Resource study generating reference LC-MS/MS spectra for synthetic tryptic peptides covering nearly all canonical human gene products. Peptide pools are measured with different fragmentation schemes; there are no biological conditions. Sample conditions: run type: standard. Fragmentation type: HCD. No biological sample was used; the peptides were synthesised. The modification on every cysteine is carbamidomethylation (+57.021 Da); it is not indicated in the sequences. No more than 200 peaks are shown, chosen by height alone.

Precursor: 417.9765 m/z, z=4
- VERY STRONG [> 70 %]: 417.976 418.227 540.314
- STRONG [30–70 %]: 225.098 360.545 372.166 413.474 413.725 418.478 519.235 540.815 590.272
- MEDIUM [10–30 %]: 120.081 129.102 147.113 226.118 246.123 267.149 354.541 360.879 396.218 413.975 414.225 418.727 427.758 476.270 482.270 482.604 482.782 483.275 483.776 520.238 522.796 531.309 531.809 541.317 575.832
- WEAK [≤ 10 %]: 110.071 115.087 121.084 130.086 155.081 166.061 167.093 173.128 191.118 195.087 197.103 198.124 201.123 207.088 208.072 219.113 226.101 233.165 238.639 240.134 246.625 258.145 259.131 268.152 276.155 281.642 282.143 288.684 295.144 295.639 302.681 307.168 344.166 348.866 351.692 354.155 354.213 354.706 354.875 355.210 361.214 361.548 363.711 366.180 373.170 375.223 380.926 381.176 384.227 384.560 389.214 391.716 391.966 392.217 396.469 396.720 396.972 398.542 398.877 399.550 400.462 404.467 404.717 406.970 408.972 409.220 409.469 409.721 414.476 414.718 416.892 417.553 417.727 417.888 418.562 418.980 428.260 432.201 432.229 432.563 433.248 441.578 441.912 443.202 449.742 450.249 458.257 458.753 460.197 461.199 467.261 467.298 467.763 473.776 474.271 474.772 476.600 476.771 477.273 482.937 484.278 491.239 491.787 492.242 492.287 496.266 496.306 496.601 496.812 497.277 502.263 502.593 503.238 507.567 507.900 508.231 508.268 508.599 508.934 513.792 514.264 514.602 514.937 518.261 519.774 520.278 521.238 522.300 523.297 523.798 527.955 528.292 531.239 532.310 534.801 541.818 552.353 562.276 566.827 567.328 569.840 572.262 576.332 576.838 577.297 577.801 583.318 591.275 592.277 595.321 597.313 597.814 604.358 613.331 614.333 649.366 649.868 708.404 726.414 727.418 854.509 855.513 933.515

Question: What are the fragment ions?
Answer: 110.071 immonium H, 120.081 immonium F, 121.084 immonium F 13C, 129.102 y1-H2O, 130.086 y1-NH3, 147.113 y1, 173.128 int. TV-CO, 191.118 int. FA-CO, 197.103 a2, 198.124 int. PQ-CO, 201.123 int. TV, 207.088 b2-H2O, 219.113 int. FA, 225.098 b2, 226.101 b2 13C, 226.118 int. PQ, 238.639 y4(2+), 258.145 y2-H2O, 259.131 y2-NH3, 267.149 int. FF-CO, 268.152 int. FF-CO 13C, 276.155 y2, 295.144 int. FF, 295.639 b5(2+), 307.168 y5(2+), 344.166 b6(2+), 354.155 b3-H2O, 354.213 int. PQK, 354.706 y6-H2O(2+), 360.545 y9(3+), 360.879 y9(3+) 13C, 361.214 y9(3+) 13C2, 361.548 y9(3+) 13C3, 363.711 y6(2+), 366.180 int. FFA, 372.166 b3, 373.170 b3 13C, 375.223 y3, 384.227 y10(3+), 384.560 y10(3+) 13C, 396.218 y13(4+), 396.469 y13(4+) 13C, 396.720 y13(4+) 13C2, 396.972 y13(4+) 13C3, 398.542 b10(3+), 398.877 b10(3+) 13C, 413.474 precursor-H2O(4+), 413.725 precursor-NH3(4+), 413.975 precursor-NH3(4+) 13C, 414.225 precursor-NH3(4+) 13C2, 414.476 precursor-NH3(4+) 13C3, 417.976 precursor(4+), 418.227 precursor(4+) 13C, 418.478 precursor(4+) 13C2, 418.727 precursor(4+) 13C3, 427.758 y7(2+), 428.260 y7(2+) 13C, 432.201 int. HFF, 432.229 b11(3+), 432.563 b11(3+) 13C, 433.248 y11(3+), 458.257 y4-H2O, 467.298 int. PQKI, 476.270 y4, 477.273 y4 13C, 482.270 y12(3+), 482.604 y12(3+) 13C, 482.782 y8-H2O(2+), 482.937 y12(3+) 13C2, 483.275 y8-NH3(2+), 483.776 y8-NH3(2+) 13C, 484.278 y8-NH3(2+) 13C2, 491.239 a4, 491.787 y8(2+), 492.242 a4 13C, 492.287 y8(2+) 13C, 503.238 int. HFFA, 508.268 b13(3+), 508.599 b13(3+) 13C, 508.934 b13(3+) 13C2, 519.235 b4, 519.774 b9-H2O(2+), 520.238 b4 13C, 520.278 b9-H2O(2+) 13C, 521.238 b4 13C2, 527.955 y13(3+), 528.292 y13(3+) 13C, 531.309 y9-H2O(2+), 531.809 y9-H2O(2+) 13C, 532.310 y9-H2O(2+) 13C2, 540.314 y9(2+), 540.815 y9(2+) 13C, 541.317 y9(2+) 13C2, 541.818 y9(2+) 13C3, 562.276 a5, 566.827 y10-H2O(2+), 567.328 y10-H2O(2+) 13C, 572.262 b5-H2O, 575.832 y10(2+), 576.332 y10(2+) 13C, 576.838 y10(2+) 13C2, 590.272 b5, 591.275 b5 13C, 592.277 b5 13C2, 595.321 y5-H2O, 597.313 b10(2+), 597.814 b10(2+) 13C, 604.358 int. PQKIH, 613.331 y5, 614.333 y5 13C, 649.366 y11(2+), 649.868 y11(2+) 13C, 708.404 y6-H2O, 726.414 y6, 727.418 y6 13C, 854.509 y7, 855.513 y7 13C

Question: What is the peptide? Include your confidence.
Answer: SHFFAPQKIHTVEK (confidence 0.99)